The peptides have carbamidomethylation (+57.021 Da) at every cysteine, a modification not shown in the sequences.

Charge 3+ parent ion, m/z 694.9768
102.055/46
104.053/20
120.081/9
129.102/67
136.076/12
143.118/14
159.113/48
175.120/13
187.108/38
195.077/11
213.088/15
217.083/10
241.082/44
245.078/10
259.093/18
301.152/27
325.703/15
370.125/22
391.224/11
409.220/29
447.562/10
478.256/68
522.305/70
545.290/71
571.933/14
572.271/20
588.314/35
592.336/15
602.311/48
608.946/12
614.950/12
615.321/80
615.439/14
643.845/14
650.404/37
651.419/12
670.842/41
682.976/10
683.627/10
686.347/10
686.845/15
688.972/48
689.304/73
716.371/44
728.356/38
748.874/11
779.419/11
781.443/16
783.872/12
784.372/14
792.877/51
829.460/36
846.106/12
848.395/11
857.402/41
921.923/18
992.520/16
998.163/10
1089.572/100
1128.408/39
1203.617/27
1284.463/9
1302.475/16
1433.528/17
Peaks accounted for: imm E = 102.06, imm M = 104.05, imm F = 120.08, y(1)+ = 175.12, a(2)+ = 213.09, int. ED-CO = 217.08, b(2)+ = 241.08, int. ED = 245.08, int. EE = 259.09, y(5)++ = 325.70, b(3)+ = 370.13, y(6)++ = 391.22, y(3)+ = 409.22, y(8)++ = 478.26, y(4)+ = 522.31, y(14)+++ = 571.93, y(14)+++ 13C = 572.27, y(15)+++ = 614.95, y(5)+ = 650.40, y(11)++ = 670.84, precursor-H2O+++ = 688.97, precursor-NH3+++ = 689.30, y(12)++ = 728.36, y(6)+ = 781.44, y(13)-H2O++ = 783.87, y(13)-H2O++ 13C = 784.37, y(13)++ = 792.88, y(14)-H2O++ = 848.40, y(14)++ = 857.40, y(15)++ = 921.92, b(9)+ = 1128.41, b(11)-H2O+ = 1284.46, b(11)+ = 1302.48, b(12)+ = 1433.53
Top candidate: [-17.0265]-QEEEEDNRDSSMKLSFR
Confidence: 0.99
Modifications: cyclisation to pyroglutamate on the N-terminus
Formula: C84H131N25O35S
Calculated mass: 2081.8960 Da
Mass error: +6.0 ppm
Matched intensity: 53%
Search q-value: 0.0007
Protein match: Chromogranin-A (CHGA, P10645)
Protein positions: 361-377
Taxon: Homo sapiens
Neutral mass: 2081.909 Da
Residues the ladder does not order: Q1-E2, N7-D9, S15-F16
Probable second peptide in the scan: SVNPYLQGQRLD/2 at m/z 695.36, with b(2)+ = 187.11, b(3)+ = 301.15, y(5)+ = 588.31, y(6)+ = 716.37, y(7)+ = 829.46, y(8)+ = 992.52, y(9)+ = 1089.57, y(10)+ = 1203.62

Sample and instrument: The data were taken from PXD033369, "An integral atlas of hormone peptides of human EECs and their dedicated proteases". Organism(s): Homo sapiens. Conditions of this sample: genotype: wild type. The peptides were analyzed without enzymatic digestion. Acquired on Orbitrap Exploris 480.